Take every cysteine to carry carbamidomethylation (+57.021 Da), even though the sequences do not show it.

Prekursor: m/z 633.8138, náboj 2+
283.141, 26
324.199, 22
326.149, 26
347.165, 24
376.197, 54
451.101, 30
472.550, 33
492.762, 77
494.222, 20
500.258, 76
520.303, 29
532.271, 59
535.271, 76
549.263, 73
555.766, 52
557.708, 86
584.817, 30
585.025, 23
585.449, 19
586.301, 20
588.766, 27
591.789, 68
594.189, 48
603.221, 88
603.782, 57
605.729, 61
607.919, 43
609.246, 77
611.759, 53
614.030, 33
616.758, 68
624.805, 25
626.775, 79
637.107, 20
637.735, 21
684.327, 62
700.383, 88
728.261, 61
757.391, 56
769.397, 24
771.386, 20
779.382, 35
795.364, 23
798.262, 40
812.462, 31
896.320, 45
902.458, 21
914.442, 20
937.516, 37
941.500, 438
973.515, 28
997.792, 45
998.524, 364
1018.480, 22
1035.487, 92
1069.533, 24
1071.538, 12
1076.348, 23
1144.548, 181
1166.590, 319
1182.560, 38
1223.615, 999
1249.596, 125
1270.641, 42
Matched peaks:
b4+ 326.15
y3+ 347.17
y12++ 535.27
y6-NH3+ 586.30
p-H2O++ 624.81
y7+ 700.38
y8+ 757.39
b11-H2O+ 902.46
b12+ 1035.49
y12+ 1069.53
y13+ 1166.59
Sequence: (+43.01)-GPAGPSGPAGKDGR
How sure: fair
Competing matches: nothing close

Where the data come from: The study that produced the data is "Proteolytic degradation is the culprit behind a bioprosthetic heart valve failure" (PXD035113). Origin (species): Homo sapiens. Cleavage enzyme: trypsin. Tandem mass spectra were obtained on maXis.